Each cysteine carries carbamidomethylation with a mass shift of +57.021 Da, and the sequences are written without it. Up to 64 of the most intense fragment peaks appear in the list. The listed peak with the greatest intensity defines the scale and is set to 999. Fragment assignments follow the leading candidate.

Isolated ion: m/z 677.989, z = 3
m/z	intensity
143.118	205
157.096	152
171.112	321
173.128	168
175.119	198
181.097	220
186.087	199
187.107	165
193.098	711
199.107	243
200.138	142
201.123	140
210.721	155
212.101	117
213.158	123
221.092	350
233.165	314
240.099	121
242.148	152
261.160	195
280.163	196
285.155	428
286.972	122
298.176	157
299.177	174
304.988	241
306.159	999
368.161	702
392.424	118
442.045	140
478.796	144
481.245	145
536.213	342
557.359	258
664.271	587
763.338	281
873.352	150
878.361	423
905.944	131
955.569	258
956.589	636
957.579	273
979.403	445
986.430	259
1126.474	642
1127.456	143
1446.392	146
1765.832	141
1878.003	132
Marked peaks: 171.112 (internal-PT-CO), 173.128 (internal-TV-CO), 175.119 (y1+), 181.097 (internal-PT-H2O), 193.098 (a2+), 199.107 (internal-PT), 201.123 (internal-TV), 221.092 (b2+), 233.165 (internal-FI-CO), 242.148 (internal-IQ), 261.160 (internal-FI), 280.163 (internal-PTV-H2O), 298.176 (internal-PTV), 306.159 (y2+), 368.161 (b3+), 481.245 (b4+), 536.213 (y4+), 664.271 (y5+), 763.338 (y6+), 878.361 (y7+), 979.403 (y8+), 1126.474 (y9+)
What it could be:
1. GYFIQPTVFTDVQDDMR 99%
Mods: none
Matched intensity: 60%
Backbone bonds with an ion: 11 of 16
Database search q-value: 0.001
Order not fixed by the main ion series: G1-Y2, Q5-V8

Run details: The enzyme used for digestion was trypsin. Instrument = Q Exactive HF-X; fragmentation = HCD.